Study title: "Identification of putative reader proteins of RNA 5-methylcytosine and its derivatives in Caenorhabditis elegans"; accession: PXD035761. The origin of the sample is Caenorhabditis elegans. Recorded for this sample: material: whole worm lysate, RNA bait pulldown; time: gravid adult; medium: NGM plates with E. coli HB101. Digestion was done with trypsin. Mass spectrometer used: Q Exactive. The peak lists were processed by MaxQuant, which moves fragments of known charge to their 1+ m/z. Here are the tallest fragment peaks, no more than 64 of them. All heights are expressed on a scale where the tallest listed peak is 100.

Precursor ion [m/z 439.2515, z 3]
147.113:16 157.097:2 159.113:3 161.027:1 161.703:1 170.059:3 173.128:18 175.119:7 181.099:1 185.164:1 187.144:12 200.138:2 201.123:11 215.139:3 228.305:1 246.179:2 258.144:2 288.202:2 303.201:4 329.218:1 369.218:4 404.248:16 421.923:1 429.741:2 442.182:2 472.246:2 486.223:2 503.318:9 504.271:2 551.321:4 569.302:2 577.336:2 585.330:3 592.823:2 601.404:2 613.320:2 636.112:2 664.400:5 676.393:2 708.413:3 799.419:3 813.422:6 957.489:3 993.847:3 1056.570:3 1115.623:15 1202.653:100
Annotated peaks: 147.113 [y1 +K] | 246.179 [y2 +V] | 303.201 [y3 +G] | 404.248 [y4 +T] | 503.318 [y5 +V] | 1115.623 [y10] | 1202.653 [y11 +S] | 201.123 [b2 +LS] | 585.330 [b5 +VRE] | 813.422 [b7 +PM] | 592.823 [y11-H2O 2+] | 173.128 [a2] | 157.097 [int. GV] | 258.144 [int. VTG] | 472.246 [int. SVRE]
Sequence: LSVREPMVTGVK (prob. 99%)
Modified residues: none; Share of listed intensity explained: 71%; Cleavages seen: 8 of 11; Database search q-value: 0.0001; Taxon: Caenorhabditis elegans